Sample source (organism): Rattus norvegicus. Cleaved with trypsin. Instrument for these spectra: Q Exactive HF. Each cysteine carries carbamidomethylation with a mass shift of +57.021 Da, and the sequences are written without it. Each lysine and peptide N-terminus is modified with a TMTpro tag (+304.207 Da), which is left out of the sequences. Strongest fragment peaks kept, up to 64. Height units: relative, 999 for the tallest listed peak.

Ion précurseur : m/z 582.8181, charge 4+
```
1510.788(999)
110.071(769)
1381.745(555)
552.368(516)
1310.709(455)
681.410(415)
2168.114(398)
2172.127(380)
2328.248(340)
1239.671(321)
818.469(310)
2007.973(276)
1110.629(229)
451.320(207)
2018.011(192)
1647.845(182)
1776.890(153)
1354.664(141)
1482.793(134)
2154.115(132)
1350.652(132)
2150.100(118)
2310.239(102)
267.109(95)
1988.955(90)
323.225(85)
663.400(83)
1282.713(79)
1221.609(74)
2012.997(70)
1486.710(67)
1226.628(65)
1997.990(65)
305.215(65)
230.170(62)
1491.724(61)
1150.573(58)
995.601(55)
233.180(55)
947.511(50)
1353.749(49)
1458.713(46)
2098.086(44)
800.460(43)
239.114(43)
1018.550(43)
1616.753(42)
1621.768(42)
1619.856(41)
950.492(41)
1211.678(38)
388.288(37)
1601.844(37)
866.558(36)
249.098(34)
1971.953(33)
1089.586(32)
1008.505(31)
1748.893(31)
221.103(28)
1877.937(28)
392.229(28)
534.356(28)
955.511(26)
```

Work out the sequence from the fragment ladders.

The uncharged mass of the precursor at m/z 582.8181 (4+) is 2327.243 Da.

Here is the y series, read from the C-terminus and starting from water plus a proton (19.018):
y1 451.320: +432.302 = K(+304.21)
y2 552.368: +101.048 = T
y3 681.410: +129.042 = E
y4 818.469: +137.059 = H
y5 947.511: +129.042 = E
y6 1018.550: +71.039 = A
y7 1089.586: +71.036 = A
The gap from the last y ion to the whole peptide (MH+) is 1238.66, which corresponds to a gap of unknown composition

Reading the b ions from the N-terminus, with a proton (1.007) as the start:
b2 866.558: +865.551 = maybe E + K(+304.21), after taking off the terminal +304.21; order not shown
b3 995.601: +129.043 = E
b4 1110.629: +115.028 = a gap consistent with D
b5 1239.671: +129.042 = E
b6 1310.709: +71.038 = A
b7 1381.745: +71.036 = A
b8 1510.788: +129.043 = E
b9 1647.845: +137.057 = H
b10 1776.890: +129.045 = E
b11 1877.937: +101.047 = T
Last b ion to MH+ minus water: 432.30 = K(+304.21)

Result: {865.551}E{115.028}EAAEHETK, incomplete where a mass is shown.

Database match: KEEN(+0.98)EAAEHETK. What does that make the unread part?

Gap 865.551 -> (+304.21)-K(+304.21)E (865.552)
Gap 115.028 -> N(+0.98) (115.027)
The whole peptide comes to 2327.243 Da, against 2327.243 measured.

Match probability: 0.99
Annotated peaks:
  451.32 y1
  552.37 y2
  681.41 y3
  818.47 y4
  947.51 y5
  1018.55 y6
  1089.59 y7
  866.56 b2
  995.60 b3
  1110.63 b4
  1239.67 b5
  1310.71 b6
  1381.75 b7
  1510.79 b8
  1647.85 b9
  1776.89 b10
  1877.94 b11
  534.36 y2-H2O
  663.40 y3-H2O
  800.46 y4-H2O
  1211.68 a5
  1282.71 a6
  1353.75 a7
  1482.79 a8
  1619.86 a9
  1748.89 a10
  2328.25 precursor
  239.11 internal EH-CO
  249.10 internal EH-H2O
  267.11 internal EH
  110.07 imm(H)
  305.22 cleaved tag